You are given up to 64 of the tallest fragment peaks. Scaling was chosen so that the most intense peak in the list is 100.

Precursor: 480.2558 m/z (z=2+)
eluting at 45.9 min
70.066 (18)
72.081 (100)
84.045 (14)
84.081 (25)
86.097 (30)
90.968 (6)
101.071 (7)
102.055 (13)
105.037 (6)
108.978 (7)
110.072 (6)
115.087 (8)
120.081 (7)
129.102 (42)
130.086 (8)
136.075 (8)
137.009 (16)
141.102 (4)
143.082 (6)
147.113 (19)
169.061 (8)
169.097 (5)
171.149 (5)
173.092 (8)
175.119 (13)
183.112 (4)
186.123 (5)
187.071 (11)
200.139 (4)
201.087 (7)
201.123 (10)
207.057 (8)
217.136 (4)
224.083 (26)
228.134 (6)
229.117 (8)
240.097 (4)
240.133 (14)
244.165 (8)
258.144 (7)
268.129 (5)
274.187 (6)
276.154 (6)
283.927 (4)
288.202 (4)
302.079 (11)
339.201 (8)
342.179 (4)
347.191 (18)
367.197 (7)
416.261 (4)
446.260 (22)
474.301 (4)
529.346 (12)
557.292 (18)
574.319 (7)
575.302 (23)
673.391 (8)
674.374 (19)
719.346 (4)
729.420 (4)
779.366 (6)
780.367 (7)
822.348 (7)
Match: EGVVQ[Deamidated]VAEK [very high]
Formula: C41H70N10O16
Error: -0.1 ppm
Explained intensity: 50%
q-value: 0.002
From protein: Beta-synuclein (SNCB, H9FYT2)
Location: 46-54
Stretches of unproven order: E1-G2
Labelled peaks:
* 72.081 = V immonium
* 84.045 = E-H2O immonium
* 84.081 = K-NH3 immonium
* 102.055 = a1
* 129.102 = y1-H2O
* 130.086 = y1-NH3
* 147.113 = y1
* 169.061 = b2-H2O
* 187.071 = b2
* 258.144 = a3
* 268.129 = b3-H2O
* 276.154 = y2
* 347.191 = y3
* 367.197 = b4-H2O
* 446.260 = y4
* 557.292 = y5-H2O
* 575.302 = y5
* 674.374 = y6

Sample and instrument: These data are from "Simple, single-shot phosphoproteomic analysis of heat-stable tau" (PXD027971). The study's record names Macaca mulatta and Rattus norvegicus. Conditions of this sample: material: dorsolateral prefrontal cortex; time: 25.3 years of age; age group: aged; extract: heat-stable fraction, total lysate (unenriched). For digestion, trypsin was used. Measured on Q Exactive.